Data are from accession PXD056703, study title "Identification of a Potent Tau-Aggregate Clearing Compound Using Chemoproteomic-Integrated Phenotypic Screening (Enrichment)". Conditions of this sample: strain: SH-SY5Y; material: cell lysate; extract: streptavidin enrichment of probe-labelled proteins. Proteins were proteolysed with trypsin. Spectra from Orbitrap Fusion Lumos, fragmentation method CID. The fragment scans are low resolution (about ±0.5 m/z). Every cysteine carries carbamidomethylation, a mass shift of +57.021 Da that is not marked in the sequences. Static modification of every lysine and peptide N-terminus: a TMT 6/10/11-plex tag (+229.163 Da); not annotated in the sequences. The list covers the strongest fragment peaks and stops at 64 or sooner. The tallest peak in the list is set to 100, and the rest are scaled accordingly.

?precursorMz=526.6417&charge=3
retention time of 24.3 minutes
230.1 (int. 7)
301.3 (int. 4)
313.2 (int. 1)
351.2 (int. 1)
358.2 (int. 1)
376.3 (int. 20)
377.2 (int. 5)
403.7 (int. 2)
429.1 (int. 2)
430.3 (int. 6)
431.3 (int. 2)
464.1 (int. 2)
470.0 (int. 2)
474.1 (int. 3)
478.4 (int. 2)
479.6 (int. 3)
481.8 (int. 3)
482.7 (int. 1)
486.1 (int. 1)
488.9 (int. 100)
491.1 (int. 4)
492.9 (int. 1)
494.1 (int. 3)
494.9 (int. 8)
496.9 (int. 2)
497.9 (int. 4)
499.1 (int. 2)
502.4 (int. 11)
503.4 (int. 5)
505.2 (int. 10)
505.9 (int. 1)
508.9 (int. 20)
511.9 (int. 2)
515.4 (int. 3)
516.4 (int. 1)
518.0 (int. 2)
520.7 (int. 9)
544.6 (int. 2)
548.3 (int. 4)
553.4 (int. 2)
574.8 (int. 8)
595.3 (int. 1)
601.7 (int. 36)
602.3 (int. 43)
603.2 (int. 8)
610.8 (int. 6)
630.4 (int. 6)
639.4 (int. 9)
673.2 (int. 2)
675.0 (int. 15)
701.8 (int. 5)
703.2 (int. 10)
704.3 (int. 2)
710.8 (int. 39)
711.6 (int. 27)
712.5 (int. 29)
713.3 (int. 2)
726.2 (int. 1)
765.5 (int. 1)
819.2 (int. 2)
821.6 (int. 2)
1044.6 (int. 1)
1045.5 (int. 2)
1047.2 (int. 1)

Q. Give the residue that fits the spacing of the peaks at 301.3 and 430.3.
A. That is a gap of 129.0, so it matches glutamate (E) (residue mass 129.0).

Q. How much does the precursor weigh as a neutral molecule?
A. It comes to 1576.903 Da, via (m/z − 1.00728) × 3.

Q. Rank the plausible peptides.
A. AEGDAKGDK [0.99]

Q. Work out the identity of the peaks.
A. 376.3: y1 | 548.3: y3 | 488.9: y5^2 | 574.8: y7^2 | 639.4: y8^2 | 301.3: b1 | 430.3: b2 | 601.7: b8^2 | 630.4: y8-H2O^2 | 520.7: parent-H2O^3 | 377.2: y1 13C | 431.3: b2 13C

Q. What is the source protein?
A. Non-histone chromosomal protein HMG-17 (HMGN2, P05204), residues 6 to 14.